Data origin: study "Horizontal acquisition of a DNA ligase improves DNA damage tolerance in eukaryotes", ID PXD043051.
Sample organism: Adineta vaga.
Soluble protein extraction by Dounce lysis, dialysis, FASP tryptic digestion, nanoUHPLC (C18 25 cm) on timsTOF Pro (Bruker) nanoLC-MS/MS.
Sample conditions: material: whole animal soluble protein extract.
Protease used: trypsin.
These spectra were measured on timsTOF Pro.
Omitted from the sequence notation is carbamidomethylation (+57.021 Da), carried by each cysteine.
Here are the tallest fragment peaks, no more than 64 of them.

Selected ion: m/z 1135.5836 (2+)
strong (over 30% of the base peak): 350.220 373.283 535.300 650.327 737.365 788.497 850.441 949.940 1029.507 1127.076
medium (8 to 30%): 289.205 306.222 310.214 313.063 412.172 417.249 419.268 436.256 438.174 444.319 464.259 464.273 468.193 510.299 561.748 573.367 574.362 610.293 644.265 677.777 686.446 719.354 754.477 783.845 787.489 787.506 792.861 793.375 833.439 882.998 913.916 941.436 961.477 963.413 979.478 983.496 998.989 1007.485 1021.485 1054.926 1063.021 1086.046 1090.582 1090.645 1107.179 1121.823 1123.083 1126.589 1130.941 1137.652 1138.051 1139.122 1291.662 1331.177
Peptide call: VLHNADSLECCALTIQ[Deamidated]ALLK
ID confidence: very strong
Close rivals: none found
Mods: deamidation on Q16
Molecular formula: C97H164N26O32S2
Calculated mass: 2269.1446 Da
Matched intensity: 57%
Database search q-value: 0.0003
Fragment matches:
350.220 b3
373.283 y3
438.174 int HNAD
444.319 y4
464.259 b4
535.300 b5
561.748 b10-NH3++
573.367 y5
650.327 b6
686.446 y6
719.354 b7-H2O
737.365 b7
783.845 b14-H2O++
787.489 y7
792.861 b14++
850.441 b8
913.916 b16++
961.477 b9-H2O
979.478 b9
1029.507 y18++
1086.046 y19++
1126.589 precursor-H2O++
1127.076 precursor-NH3++
1291.662 y11